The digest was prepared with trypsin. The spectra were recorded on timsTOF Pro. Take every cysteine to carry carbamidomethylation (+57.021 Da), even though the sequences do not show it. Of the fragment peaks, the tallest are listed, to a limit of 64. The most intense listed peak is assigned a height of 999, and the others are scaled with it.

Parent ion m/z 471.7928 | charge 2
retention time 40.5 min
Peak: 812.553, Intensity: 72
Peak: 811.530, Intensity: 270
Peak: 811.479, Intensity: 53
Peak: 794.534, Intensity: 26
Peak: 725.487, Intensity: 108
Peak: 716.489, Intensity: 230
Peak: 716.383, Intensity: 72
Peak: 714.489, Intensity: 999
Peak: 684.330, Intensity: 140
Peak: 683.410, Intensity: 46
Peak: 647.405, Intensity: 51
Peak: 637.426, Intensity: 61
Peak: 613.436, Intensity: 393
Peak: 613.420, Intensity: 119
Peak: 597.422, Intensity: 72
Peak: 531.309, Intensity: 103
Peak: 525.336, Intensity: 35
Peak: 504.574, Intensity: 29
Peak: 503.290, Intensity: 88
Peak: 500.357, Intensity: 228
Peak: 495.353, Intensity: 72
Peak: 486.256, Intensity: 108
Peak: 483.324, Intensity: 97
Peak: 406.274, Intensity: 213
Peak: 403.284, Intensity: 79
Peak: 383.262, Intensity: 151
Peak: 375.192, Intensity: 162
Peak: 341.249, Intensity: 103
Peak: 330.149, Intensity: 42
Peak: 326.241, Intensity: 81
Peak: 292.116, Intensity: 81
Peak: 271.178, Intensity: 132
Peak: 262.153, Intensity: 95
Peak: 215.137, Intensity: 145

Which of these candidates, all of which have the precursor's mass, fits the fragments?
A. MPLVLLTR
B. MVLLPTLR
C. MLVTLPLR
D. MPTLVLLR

Answer D: MPTLVLLR.

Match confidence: confident, 99%
Assignments: 714.489 -> y6; 613.436 -> y5; 500.357 -> y4; 406.274 -> y7^2+; 215.137 -> int. TL; 271.178 -> y2-17; 637.426 -> int. PTLVLL; 330.149 -> b3